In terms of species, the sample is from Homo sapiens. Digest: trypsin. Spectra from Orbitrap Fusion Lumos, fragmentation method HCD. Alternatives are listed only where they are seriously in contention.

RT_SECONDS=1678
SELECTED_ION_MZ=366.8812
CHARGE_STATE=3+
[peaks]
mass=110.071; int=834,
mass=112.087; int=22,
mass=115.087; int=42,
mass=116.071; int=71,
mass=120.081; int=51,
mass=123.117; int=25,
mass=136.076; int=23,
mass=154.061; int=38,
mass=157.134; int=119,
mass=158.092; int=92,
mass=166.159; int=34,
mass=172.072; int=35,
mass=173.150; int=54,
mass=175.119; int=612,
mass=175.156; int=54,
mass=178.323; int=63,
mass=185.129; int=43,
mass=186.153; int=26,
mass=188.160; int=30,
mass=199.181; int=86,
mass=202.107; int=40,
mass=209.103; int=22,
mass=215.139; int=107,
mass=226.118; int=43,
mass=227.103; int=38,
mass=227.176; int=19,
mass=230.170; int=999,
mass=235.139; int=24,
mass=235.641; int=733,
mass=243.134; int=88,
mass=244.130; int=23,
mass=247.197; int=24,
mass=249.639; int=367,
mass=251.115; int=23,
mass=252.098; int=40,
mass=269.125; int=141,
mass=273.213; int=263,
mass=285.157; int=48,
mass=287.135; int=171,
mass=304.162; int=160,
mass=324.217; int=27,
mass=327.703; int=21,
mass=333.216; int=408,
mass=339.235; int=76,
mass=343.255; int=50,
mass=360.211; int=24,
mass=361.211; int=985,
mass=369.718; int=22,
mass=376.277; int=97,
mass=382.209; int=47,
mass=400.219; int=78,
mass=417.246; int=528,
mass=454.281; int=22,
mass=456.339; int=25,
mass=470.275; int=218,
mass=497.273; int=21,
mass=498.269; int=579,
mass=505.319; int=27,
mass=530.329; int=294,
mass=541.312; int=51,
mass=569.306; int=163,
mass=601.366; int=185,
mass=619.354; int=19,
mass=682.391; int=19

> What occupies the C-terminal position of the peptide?
Arginine, i.e. R.

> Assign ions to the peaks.
110.071 immonium H; 112.087 immonium R-NH3; 157.134 int(AI-CO); 158.092 y1-NH3; 175.119 y1; 185.129 int(AI); 199.181 int(II-CO); 209.103 int(HA); 215.139 int(IE-CO); 227.176 int(II); 230.170 tag ion; 243.134 int(IE); 249.639 b2^2; 285.157 b3^2; 287.135 y2-NH3; 304.162 y2; 333.216 a1; 361.211 b1; 369.718 y6^2; 400.219 y3-NH3; 417.246 y3; 470.275 a2; 498.269 b2; 530.329 y4; 541.312 a3; 569.306 b3; 601.366 y5; 682.391 b4

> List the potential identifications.
[TMT6plex]-MHAIIER
Match probability: 99%

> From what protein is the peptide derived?
Splicing factor, suppressor of white-apricot homolog (SFSWAP, Q12872), residues 208 to 214.

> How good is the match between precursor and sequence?
The calculated m/z equals 366.8812; accordingly, the error equals -0.1 ppm.

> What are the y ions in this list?
y1, y2, y3, y4, y5 and y6.